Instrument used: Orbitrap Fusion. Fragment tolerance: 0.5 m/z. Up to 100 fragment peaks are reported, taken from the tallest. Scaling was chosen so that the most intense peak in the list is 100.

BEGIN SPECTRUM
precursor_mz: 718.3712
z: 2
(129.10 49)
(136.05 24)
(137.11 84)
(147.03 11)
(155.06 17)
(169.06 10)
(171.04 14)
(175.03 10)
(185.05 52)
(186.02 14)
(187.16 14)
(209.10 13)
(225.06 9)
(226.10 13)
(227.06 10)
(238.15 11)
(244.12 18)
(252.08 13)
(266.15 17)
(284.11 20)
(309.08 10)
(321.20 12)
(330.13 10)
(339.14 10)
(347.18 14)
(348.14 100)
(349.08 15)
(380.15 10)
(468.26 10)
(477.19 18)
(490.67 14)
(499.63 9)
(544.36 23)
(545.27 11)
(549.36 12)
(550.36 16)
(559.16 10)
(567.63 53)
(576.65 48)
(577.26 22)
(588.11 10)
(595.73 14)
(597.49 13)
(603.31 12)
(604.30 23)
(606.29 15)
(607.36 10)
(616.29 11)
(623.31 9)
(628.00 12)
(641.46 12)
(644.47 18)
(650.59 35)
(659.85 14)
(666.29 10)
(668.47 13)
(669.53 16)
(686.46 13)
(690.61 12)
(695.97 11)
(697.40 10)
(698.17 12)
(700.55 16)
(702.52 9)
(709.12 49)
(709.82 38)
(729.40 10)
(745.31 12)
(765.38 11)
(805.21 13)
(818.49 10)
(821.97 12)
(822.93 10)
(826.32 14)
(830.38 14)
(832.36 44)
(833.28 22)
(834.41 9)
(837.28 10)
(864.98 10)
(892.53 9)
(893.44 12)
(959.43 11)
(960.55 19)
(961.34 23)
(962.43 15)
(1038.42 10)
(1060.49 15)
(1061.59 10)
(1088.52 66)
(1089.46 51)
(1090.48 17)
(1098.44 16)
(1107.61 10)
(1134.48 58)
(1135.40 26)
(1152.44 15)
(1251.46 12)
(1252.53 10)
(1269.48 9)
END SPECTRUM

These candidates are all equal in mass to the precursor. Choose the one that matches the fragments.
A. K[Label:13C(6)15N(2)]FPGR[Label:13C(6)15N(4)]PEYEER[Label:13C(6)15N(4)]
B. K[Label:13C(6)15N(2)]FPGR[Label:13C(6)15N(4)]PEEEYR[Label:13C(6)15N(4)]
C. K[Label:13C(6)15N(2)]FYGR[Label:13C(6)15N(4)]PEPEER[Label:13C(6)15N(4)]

Option B, K[Label:13C(6)15N(2)]FPGR[Label:13C(6)15N(4)]PEEEYR[Label:13C(6)15N(4)].

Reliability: 99%
Interpreted peaks: 136.05 Imm-Y; 185.05 y1; 266.15 b2-H2O; 284.11 b2; 330.13 y2-H2O; 348.14 y2; 477.19 y3; 576.65 y9^2; 604.30 b5; 606.29 y4; 650.59 y10^2; 709.12 p-H2O^2; 830.38 b7; 832.36 y6; 833.28 y6 M+1; 959.43 b8; 1038.42 y8-NH3; 1088.52 b9; 1089.46 b9 M+1; 1152.44 y9